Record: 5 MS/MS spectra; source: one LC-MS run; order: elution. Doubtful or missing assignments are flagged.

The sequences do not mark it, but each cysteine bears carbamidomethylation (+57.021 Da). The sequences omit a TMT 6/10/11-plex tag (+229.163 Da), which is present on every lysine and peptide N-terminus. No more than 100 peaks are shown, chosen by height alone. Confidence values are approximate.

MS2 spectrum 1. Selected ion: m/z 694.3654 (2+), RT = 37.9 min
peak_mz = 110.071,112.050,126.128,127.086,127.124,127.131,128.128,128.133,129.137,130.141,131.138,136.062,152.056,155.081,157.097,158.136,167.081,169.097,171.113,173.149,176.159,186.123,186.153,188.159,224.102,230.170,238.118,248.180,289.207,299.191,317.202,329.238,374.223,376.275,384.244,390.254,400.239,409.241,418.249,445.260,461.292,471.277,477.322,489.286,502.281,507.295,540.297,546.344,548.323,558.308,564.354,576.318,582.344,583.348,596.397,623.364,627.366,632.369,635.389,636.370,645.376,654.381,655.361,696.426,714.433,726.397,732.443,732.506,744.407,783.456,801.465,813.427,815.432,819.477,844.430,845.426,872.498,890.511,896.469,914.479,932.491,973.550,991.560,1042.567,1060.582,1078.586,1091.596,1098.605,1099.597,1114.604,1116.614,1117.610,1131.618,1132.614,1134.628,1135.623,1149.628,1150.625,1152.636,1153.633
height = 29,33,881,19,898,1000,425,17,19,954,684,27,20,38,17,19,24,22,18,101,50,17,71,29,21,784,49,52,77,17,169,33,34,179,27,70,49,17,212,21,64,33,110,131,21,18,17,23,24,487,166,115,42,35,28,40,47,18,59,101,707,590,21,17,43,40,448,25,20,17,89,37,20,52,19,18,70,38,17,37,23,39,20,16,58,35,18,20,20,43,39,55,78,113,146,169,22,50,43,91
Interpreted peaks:
y1 +K	376.28
y2 +T	477.32
y3 +S	564.35
y4 +A	635.39
y5 +P	732.44
b1 +S	317.20
b2 +T	418.25
b3 +A	489.29
y3-H2O	546.34
y5-H2O	714.43
y6-H3PO4	801.47
y7-H3PO4	872.50
y8-H3PO4	973.55
b2-H2O	400.24
b3-H2O	471.28
b4-H3PO4	558.31
b5-H3PO4	655.36
b6-H3PO4	726.40
b7-H3PO4	813.43
b8-H3PO4	914.48
a1	289.21
a2	390.25
a3	461.29
precursor-H3PO4 2+	645.38
int(PA)	169.10
whole tag	230.17
reporter ion	126.13
reporter ion	127.12
reporter ion	127.13
reporter ion	128.13
reporter ion	128.13
reporter ion	129.14
reporter ion	130.14
reporter ion	131.14
Peptide candidates: {"STAS(ph)PASTK": 0.99}
Precursor error: +0.1 ppm
Explained intensity: 74%
Order not fixed by the main ion series: none

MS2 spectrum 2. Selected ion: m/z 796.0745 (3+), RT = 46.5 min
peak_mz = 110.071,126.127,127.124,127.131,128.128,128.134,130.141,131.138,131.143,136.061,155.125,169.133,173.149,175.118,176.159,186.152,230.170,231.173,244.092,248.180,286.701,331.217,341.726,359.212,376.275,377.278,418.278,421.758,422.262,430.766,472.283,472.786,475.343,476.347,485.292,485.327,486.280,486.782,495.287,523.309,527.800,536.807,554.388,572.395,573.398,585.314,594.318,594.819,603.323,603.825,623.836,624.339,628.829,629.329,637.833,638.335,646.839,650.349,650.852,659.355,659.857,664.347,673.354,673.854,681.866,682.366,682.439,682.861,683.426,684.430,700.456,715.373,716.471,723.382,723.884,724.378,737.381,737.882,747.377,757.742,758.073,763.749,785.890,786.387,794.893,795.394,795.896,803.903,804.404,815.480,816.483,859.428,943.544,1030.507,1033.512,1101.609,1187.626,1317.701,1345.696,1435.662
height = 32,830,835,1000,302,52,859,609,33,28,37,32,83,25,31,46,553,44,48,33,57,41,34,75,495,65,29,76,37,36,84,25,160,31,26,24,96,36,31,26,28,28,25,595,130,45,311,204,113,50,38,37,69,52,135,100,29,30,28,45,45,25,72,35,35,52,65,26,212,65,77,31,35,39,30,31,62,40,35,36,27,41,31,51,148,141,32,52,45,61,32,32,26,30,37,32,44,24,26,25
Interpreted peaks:
y1 +K	376.28
y2 +V	475.34
y3 +P	572.40
y3 2+	286.70
y4 +Q	700.46
y5 +D	815.48
y6 +Q	943.54
y8 +SA	1101.61
b1 +E	359.21
b2 +K	716.47
y3-H2O	554.39
y4-H2O	682.44
y4-NH3	683.43
b4-H3PO4 2+	421.76
b5-H3PO4 2+	486.28
b6-H3PO4 2+	536.81
b7-H3PO4	1187.63
b7-H3PO4 2+	594.32
b8-H3PO4 2+	637.83
b9-H3PO4	1345.70
b9-H3PO4 2+	673.35
b10-H3PO4 2+	737.38
a1	331.22
int(QD)	244.09
whole tag	230.17
reporter ion	126.13
reporter ion	127.12
reporter ion	127.13
reporter ion	128.13
reporter ion	128.13
reporter ion	130.14
reporter ion	131.14
reporter ion	131.14
whole tag isotope	231.17
y1 isotope	377.28
b4-H3PO4 2+ isotope	422.26
y2 isotope	476.35
b5-H3PO4 2+ isotope	486.78
y3 isotope	573.40
b7-H3PO4 2+ isotope	594.82
b8-H3PO4 2+ isotope	638.34
b9-H3PO4 2+ isotope	673.85
y4-NH3 isotope	684.43
b10-H3PO4 2+ isotope	737.88
y5 isotope	816.48
Peptide candidates: {"EKGS(ph)ETDSAQDQPVK": 0.85, "EKGSET(ph)DSAQDQPVK": 0.15}
The doubt is over which residue is modified.
Precursor error: -0.7 ppm
Explained intensity: 79%
Order not fixed by the main ion series: G3-D7, S8-A9

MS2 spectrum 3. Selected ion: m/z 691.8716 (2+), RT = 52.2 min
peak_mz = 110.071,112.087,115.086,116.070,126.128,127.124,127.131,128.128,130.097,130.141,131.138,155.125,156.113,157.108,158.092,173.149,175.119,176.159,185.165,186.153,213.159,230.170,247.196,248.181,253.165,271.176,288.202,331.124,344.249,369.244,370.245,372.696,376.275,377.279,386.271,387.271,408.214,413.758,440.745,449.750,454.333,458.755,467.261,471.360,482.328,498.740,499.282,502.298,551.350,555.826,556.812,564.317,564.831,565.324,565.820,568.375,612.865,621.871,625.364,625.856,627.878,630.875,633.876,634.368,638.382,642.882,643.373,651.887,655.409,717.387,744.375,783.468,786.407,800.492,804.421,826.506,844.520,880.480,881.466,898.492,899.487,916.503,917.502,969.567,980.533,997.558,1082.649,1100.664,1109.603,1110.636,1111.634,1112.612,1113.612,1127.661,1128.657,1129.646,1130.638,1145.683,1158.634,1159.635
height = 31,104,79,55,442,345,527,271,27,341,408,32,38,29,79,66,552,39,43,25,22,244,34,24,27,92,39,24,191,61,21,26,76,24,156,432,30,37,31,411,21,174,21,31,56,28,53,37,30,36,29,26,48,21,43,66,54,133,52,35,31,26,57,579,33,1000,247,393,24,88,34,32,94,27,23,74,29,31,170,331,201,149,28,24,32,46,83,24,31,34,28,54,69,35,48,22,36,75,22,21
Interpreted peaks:
y1 +R	175.12
y2 +L	288.20
y3 +V	387.27
y4 +D	502.30
y6 +SQ	717.39
b1 +R	386.27
b6 2+	498.74
y1-H2O	157.11
y1-NH3	158.09
y2-NH3	271.18
y7-H3PO4	786.41
b2-NH3	482.33
b3-H3PO4	568.38
b4-H3PO4	655.41
b5-H3PO4	783.47
b6-H3PO4	898.49
b6-H3PO4 2+	449.75
b7-H3PO4	997.56
b7-H3PO4 2+	499.28
b8-H3PO4	1110.64
b8-H3PO4 2+	555.83
a2	471.36
precursor-H3PO4 2+	642.88
int(VL-CO)	185.17
int(VL)	213.16
int(SQD)	331.12
Imm-R-NH3	112.09
whole tag	230.17
reporter ion	126.13
reporter ion	127.12
reporter ion	127.13
reporter ion	128.13
reporter ion	130.14
reporter ion	131.14
b8-H3PO4 isotope	1111.63
Peptide candidates: {"RLS(ph)SQDVLR": 0.98}
Precursor error: +0.3 ppm
Explained intensity: 60%
Order not fixed by the main ion series: L2-S3, S4-Q5

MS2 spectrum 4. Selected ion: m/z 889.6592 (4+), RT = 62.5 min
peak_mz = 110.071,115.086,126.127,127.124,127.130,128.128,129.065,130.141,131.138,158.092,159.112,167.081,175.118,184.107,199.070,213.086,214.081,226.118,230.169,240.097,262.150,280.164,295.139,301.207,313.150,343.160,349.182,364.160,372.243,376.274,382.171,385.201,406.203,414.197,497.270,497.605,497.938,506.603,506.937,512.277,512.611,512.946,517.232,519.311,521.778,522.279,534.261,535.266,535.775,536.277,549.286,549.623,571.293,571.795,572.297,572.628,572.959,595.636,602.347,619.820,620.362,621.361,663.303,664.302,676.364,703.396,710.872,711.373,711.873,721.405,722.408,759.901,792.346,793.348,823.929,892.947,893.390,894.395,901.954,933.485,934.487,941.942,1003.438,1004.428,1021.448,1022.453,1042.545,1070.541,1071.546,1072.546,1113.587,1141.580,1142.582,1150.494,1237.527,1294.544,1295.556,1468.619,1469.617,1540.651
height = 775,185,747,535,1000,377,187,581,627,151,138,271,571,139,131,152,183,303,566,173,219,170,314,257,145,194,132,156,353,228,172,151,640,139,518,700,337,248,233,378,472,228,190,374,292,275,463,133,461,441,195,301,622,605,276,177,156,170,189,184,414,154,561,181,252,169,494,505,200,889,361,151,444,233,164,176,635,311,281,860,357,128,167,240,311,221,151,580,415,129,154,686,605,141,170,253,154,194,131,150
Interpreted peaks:
y1 +R	175.12
y2 +S	262.15
y3 +S	349.18
y4 +G	406.20
y5 +Q	534.26
y6 +E	663.30
y7 +E	792.35
y8 +T	893.39
y9 +Q	1021.45
y10 +E	1150.49
y11 +S	1237.53
y12 +G	1294.54
y14 +SS	1468.62
b1 +A	301.21
b2 +A	372.24
b3 +F	519.31
b4 +T	620.36
b5 +T	721.41
b7 +PD	933.49
b8 +H	1070.54
b8 2+	535.78
b9 +A	1141.58
b9 2+	571.29
b10 2+ +P	619.82
b11 2+ +L	676.36
y1-NH3	158.09
y5-NH3	517.23
y9-H2O	1003.44
y9-NH3	1004.43
b4-H2O	602.35
b5-H2O	703.40
b12-H3PO4 2+	710.87
a8	1042.55
a9	1113.59
int(PD)	213.09
int(PQ)	226.12
int(PQS-H2O)	295.14
int(PQS)	313.15
Imm-H	110.07
whole tag	230.17
reporter ion	126.13
reporter ion	127.12
reporter ion	127.13
reporter ion	128.13
reporter ion	130.14
reporter ion	131.14
y5 isotope	535.27
b8 2+ isotope	536.28
b9 2+ isotope	571.80
b9 2+ 2nd isotope	572.30
b4 isotope	621.36
y6 isotope	664.30
b12-H3PO4 2+ isotope	711.37
b12-H3PO4 2+ 2nd isotope	711.87
b5 isotope	722.41
y7 isotope	793.35
y8 isotope	894.40
b7 isotope	934.49
y9 isotope	1022.45
b8 isotope	1071.55
b8 2nd isotope	1072.55
b9 isotope	1142.58
y12 isotope	1295.56
y14 isotope	1469.62
Peptide candidates: {"AAFTTPDHAPLS(ph)PQSSVASSGSEQTEEQGSSR": 0.95}
Precursor error: +2.1 ppm
Explained intensity: 74%
Order not fixed by the main ion series: P6-D7, S12-A18

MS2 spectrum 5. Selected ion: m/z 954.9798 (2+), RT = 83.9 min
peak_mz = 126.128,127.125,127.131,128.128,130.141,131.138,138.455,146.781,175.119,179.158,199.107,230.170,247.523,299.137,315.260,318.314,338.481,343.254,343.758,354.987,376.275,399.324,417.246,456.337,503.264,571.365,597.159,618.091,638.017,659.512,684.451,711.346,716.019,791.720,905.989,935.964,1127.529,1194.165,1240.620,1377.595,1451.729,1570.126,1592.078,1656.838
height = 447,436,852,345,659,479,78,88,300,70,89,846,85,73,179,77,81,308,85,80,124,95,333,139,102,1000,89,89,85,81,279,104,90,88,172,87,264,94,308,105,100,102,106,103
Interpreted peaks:
y1 +R	175.12
y3 +IE	417.25
b1 +L	343.25
b2 +L	456.34
b3 +D	571.37
b4 +L	684.45
y11-H3PO4	1127.53
y12-H3PO4	1240.62
a1	315.26
precursor-H3PO4 2+	905.99
whole tag	230.17
reporter ion	126.13
reporter ion	127.13
reporter ion	127.13
reporter ion	128.13
reporter ion	130.14
reporter ion	131.14
Peptide candidates: {"LLDLPAAAS(ph)SEDIER": 0.45, "LLDLPAAASS(ph)EDIER": 0.40}
The doubt is over which residue is modified.

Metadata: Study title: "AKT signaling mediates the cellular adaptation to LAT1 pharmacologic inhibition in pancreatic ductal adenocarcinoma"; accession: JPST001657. The sample was taken from Homo sapiens. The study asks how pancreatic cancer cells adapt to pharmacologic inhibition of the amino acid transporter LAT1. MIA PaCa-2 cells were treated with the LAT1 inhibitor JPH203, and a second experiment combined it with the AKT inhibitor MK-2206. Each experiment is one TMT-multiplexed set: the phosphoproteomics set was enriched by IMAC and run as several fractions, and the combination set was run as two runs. Digestion enzyme: trypsin. Note that the instrument was Q Exactive.